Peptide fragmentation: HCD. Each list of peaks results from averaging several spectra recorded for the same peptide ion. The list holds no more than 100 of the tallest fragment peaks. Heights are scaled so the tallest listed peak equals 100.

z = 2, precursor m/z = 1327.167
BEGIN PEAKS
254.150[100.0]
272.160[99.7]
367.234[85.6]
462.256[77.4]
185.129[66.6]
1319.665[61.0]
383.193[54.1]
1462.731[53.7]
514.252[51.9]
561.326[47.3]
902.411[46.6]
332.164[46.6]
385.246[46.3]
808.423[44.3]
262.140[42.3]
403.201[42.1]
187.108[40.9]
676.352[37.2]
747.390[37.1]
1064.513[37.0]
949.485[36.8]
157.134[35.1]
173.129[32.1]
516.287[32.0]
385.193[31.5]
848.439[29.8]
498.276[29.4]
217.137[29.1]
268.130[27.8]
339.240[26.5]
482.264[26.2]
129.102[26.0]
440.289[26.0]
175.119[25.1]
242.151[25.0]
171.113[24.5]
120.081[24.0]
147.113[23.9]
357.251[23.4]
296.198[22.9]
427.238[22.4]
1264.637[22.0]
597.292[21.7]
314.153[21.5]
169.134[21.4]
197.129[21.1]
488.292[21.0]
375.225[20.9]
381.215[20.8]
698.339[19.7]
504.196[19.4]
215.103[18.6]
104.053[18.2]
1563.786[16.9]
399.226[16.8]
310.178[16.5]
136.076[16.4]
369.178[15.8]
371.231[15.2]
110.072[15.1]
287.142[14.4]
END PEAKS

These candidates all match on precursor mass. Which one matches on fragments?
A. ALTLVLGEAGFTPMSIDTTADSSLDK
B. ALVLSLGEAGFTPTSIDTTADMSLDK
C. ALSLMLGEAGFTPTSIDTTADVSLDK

C fits best.

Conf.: 99%
Explained peaks: {"104.05": "imm M", "120.08": "imm F", "129.10": "y1-H2O", "147.11": "y1", "157.13": "a2", "171.11": "int LG", "185.13": "b2", "187.11": "int VS", "215.10": "int DV", "254.15": "b3-H2O", "262.14": "y2", "272.16": "b3", "314.15": "int SLM-H2O", "332.16": "int SLM", "357.25": "a4", "367.23": "b4-H2O", "375.23": "y3", "385.25": "b4", "399.23": "int PTSI", "403.20": "int GFTP", "462.26": "y4", "488.29": "a5", "498.28": "b5-H2O", "514.25": "int PTSID", "516.29": "b5", "561.33": "y5", "676.35": "y6", "747.39": "y7", "848.44": "y8", "949.49": "y9", "1064.51": "y10", "1264.64": "y12", "1462.73": "y14", "1563.79": "y15"}